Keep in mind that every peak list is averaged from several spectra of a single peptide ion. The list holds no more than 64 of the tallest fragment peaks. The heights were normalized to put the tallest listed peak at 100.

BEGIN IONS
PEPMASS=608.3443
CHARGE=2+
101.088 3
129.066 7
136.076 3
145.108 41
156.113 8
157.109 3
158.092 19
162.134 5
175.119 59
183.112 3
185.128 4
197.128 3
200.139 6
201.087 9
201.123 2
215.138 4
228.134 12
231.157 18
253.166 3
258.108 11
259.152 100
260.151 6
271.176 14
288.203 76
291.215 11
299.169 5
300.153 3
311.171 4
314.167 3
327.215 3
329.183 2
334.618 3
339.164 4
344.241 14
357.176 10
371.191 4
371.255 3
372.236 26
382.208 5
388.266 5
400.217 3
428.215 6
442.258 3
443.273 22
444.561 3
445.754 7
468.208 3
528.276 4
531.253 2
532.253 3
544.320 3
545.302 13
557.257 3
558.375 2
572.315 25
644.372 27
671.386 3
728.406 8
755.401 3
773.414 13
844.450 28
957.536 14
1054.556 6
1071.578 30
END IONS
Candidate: (itraq4)-NIAEVGAEIR (99%)
Mods: an iTRAQ 4-plex tag on the N-terminus
Formula: C49[13C]3H90N15[15N]O17
Calculated monoisotopic mass: 1214.6741 Da
Source protein: Protein TOC75-3, chloroplastic (TOC75-3, Q9STE8)
Taxon: Arabidopsis thaliana
Peak assignments:
129.066 → internal GA
145.108 → tag ion
157.109 → y1-H2O
158.092 → y1-NH3
175.119 → y1
185.128 → internal IA
201.087 → internal AE
228.134 → internal VGA
231.157 → a1
258.108 → internal GAE
259.152 → b1
260.151 → b1 isotope
271.176 → y2-NH3
288.203 → y2
300.153 → internal AEV
314.167 → internal IAE
344.241 → a2
357.176 → internal AEVG
371.191 → internal GAEI
372.236 → b2
400.217 → y3-NH3
443.273 → b3
528.276 → y5-NH3
544.320 → a4
545.302 → y5
572.315 → b4
644.372 → y6
671.386 → b5
728.406 → b6
755.401 → y7-H2O
773.414 → y7
844.450 → y8
957.536 → y9

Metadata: The material is from Arabidopsis thaliana. Spectra were acquired by HCD fragmentation.